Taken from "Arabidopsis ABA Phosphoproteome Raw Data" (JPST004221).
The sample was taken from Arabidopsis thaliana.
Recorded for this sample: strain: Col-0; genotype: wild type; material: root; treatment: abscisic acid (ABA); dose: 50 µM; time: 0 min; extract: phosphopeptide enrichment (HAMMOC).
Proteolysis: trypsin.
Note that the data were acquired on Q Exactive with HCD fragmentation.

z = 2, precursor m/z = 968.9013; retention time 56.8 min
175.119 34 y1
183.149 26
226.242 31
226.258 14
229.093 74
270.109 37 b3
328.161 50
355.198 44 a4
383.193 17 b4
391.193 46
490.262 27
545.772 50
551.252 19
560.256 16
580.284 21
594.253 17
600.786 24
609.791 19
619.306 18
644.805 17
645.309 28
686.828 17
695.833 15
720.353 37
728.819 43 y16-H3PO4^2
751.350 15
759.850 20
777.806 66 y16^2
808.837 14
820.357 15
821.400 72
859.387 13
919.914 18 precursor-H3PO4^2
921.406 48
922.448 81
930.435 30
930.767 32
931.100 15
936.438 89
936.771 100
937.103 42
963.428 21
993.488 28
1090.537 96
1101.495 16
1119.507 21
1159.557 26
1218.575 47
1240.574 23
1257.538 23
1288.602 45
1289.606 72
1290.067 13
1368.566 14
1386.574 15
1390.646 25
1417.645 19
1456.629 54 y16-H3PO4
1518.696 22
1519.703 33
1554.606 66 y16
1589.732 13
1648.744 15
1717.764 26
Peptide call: DGPIPEDSEAGGS[Phospho]GGGIGER - outside chance / DGPIPEDS[Phospho]EAGGSGGGIGER - outside chance
Too few site-determining ions to place the modification firmly.
Measured neutral mass: 1935.788 Da